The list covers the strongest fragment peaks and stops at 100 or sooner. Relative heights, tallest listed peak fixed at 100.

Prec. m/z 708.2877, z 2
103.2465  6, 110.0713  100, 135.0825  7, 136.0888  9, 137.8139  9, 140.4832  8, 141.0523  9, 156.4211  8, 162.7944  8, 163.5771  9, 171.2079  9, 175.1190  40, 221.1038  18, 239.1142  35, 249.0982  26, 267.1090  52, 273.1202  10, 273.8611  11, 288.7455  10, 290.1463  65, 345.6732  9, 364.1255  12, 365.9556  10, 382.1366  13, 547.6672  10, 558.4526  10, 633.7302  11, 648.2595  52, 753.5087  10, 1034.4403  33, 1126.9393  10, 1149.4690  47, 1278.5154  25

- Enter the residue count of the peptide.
  The peptide has 13 residues.

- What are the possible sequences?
  HEN[Deamidated]GTIN[Deamidated]GEGDDR - 0.99

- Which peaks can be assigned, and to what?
  imm(H) 110.07
y1 175.12
a2 239.11
b2-H2O 249.10
b2 267.11
y2-NH3 273.12
y2 290.15
b3-H2O 364.13
b3 382.14
y6 648.26
y10 1034.44
y11 1149.47
y12 1278.52

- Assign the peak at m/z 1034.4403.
  The m/z 1034.4403 peak is y10, meaning the last 10 residues (GTINGEGDDR), charge 1+.